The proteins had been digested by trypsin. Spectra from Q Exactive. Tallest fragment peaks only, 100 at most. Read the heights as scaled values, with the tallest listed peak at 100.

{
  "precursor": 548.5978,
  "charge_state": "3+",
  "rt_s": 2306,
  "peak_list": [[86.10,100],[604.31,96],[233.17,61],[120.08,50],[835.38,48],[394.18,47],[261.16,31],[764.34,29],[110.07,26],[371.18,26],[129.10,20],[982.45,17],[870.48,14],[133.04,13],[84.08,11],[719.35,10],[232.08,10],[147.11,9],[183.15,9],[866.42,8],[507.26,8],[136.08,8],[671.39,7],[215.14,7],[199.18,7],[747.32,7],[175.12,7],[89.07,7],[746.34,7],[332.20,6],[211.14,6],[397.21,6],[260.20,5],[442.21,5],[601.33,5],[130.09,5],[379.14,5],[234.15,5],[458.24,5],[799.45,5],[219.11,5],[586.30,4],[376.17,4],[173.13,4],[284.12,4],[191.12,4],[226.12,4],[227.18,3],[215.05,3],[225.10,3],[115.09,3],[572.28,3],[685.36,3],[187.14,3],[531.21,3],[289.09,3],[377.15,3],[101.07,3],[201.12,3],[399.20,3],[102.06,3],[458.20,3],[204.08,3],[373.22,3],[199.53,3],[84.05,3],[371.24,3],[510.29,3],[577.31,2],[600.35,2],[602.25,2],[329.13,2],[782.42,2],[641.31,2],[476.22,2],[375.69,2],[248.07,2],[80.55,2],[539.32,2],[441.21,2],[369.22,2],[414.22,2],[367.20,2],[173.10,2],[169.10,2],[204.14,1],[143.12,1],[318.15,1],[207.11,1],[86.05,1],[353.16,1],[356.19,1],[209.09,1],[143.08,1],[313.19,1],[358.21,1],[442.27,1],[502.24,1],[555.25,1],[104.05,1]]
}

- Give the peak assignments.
  y1+ = 175.12, y4+ = 458.24, y5+ = 572.28, y6+ = 719.35, y7+ = 866.42, y8++ = 502.24, b2+ = 225.10, b6+ = 641.31, y4-NH3+ = 441.21, b6-CH4SO+ = 577.31, internal PAD = 284.12, internal IGM(ox) = 318.15, Imm-L/I = 86.10, Imm-M = 104.05, Imm-H = 110.07, Imm-F = 120.08

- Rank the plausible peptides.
  1. HSVIGM(ox)HFFNPADR [99%]
Probably mixed in: IFAC(cam)PIC(cam)SK (2+, m/z 548.27): y1+ = 147.11, y2+ = 234.15, b2+ = 261.16, b3+ = 332.20, y3+ = 394.18, y4+ = 507.26, y5+ = 604.31, y6+ = 764.34, y7+ = 835.38, y8+ = 982.45